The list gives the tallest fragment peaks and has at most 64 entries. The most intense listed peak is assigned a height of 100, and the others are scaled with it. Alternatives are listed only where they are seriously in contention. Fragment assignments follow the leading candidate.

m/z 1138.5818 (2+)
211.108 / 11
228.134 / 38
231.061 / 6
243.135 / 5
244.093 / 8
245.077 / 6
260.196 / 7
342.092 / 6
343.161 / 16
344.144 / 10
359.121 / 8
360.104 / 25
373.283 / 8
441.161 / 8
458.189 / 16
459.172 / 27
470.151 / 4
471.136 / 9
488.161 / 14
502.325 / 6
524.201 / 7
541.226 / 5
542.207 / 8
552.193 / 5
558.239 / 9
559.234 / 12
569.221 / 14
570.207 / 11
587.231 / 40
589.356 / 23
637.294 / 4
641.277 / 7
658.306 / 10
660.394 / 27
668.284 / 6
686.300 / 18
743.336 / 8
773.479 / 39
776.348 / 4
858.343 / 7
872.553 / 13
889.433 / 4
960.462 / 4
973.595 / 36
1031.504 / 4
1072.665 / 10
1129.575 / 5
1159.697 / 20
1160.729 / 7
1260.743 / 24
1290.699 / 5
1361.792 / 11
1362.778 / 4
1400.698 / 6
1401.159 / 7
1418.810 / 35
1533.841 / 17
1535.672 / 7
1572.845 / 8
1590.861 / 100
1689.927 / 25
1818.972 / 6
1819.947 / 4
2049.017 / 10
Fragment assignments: 260.196 y2 +LK, 373.283 y3 +L, 502.325 y4 +E, 589.356 y5 +S, 660.394 y6 +A, 773.479 y7 +L, 872.553 y8 +V, 973.595 y9 +T, 1072.665 y10 +V, 1159.697 y11 +S, 1260.743 y12 +T, 1361.792 y13 +T, 1418.810 y14 +G, 1533.841 y15 +D, 1590.861 y16 +G, 1689.927 y17 +V, 1818.972 y18 +E, 2049.017 y20 +DD, 228.134 b2 +VQ, 343.161 b3 +D, 458.189 b4 +D, 587.231 b5 +E, 686.300 b6 +V, 858.343 b8 +GD, 1572.845 y16-H2O, 211.108 b2-NH3, 441.161 b4-NH3, 569.221 b5-H2O, 570.207 b5-NH3, 668.284 b6-H2O, 559.234 a5, 658.306 a6, 1129.575 parent-H2O++, 231.061 DD internal, 243.135 EL internal, 244.093 QD internal, 245.077 DE internal, 342.092 DDE-H2O internal, 344.144 DEV internal, 359.121 QDD internal, 360.104 DDE internal, 459.172 DDEV internal, 488.161 QDDE internal
Ranking: {"VQDDEVGDGTTSVTVLASELLK": "99%"}
Formula: C96H162N24O39; Monoisotopic mass: 2275.1431 Da; Bond coverage: 19 of 21; Protein match: T-complex protein 1 subunit beta (PSYICH_LOCUS1455, A0A9P0G3Q7); Protein's organism: Psylliodes chrysocephalus; Neutral mass: 2275.149 Da; Order not fixed by the main ion series: V1-Q2, L21-K22

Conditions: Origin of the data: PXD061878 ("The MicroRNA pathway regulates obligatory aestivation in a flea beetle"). Sample species: Psylliodes chrysocephalus. Recorded for this sample: material: whole body, adult females (pool of 4). Proteolysis: trypsin. The fragmentation method was HCD, and the measurements were made on Q Exactive.